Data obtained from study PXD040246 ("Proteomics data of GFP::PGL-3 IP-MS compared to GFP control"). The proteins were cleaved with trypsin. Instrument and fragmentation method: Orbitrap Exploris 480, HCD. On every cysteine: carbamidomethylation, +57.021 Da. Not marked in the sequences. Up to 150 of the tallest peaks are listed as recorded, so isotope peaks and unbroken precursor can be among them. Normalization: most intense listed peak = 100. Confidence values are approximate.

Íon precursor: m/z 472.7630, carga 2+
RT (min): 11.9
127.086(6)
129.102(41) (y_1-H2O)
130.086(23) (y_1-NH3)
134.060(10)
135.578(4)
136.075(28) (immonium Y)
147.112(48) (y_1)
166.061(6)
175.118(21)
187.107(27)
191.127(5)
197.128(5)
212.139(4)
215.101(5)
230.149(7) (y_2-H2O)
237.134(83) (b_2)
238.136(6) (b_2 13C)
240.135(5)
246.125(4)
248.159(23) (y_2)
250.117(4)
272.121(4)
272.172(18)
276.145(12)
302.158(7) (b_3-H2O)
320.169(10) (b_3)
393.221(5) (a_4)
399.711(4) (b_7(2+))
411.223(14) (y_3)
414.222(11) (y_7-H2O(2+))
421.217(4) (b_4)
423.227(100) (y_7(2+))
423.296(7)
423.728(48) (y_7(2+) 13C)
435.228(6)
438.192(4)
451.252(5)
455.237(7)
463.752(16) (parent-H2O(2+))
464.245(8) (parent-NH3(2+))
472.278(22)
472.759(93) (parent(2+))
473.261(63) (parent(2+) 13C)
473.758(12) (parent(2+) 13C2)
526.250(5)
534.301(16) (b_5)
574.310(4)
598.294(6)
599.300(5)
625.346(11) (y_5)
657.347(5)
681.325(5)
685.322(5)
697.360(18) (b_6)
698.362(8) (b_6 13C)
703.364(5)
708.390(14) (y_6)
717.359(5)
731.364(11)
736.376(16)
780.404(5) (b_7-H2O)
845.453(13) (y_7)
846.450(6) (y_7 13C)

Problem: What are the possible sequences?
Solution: VHT[-18.0106]TIYTK
ID confidence: 90%

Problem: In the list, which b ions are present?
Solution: b2, b3, b4, b5, b6 and b7.

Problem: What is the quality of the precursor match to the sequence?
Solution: We calculate m/z 472.7636, so the error is -1.3 ppm.

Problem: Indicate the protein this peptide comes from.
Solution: Vitellogenin-3 (vit-3, Q9N4J2), residues 372 to 379; the same sequence is also encoded elsewhere (other genes: 2).

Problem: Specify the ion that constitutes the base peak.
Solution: For m/z 423.227, the assignment is y_7(2+): the last 7 residues (HTTIYTK), charge 2+.